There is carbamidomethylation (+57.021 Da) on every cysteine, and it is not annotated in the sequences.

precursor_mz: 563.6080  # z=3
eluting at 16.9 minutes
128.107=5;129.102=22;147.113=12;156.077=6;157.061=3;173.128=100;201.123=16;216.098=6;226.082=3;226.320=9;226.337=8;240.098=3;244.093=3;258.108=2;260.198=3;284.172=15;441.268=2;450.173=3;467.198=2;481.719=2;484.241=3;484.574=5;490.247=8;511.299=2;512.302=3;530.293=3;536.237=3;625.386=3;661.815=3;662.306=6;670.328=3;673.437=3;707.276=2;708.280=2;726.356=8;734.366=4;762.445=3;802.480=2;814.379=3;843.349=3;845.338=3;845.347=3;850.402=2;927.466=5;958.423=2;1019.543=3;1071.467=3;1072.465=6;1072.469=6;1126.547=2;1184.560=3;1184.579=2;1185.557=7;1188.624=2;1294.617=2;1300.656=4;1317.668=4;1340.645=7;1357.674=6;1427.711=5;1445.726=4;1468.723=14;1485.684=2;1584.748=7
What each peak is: y1 +K 147.113 | y2 +I 260.198 | y5 +KRE 673.437 | y6 +E 802.480 | y8++ +QE 530.293 | y9 +E 1188.624 | y10 +E 1317.668 | y11 +Q 1445.726 | b2 +NE 244.093 | y1-H2O 129.102 | y11-H2O 1427.711 | b2-H2O 226.082 | a2 216.098
Assignment: NEQEEQEEKREIK (strong)
Mods: none; Formula: C68H113N21O29; Calculated monoisotopic mass: 1687.8013 Da; Matched intensity: 18%; Bonds covered: 8 of 12; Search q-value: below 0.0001

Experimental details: The sample comes from Rattus norvegicus. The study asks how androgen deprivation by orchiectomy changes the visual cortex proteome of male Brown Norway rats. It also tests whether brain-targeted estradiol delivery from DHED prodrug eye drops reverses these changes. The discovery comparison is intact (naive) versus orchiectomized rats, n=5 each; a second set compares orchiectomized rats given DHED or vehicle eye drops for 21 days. The sample: strain: Brown Norway; material: visual cortex. Proteins were subjected to digestion with trypsin. Source instrument: Orbitrap Exploris 480.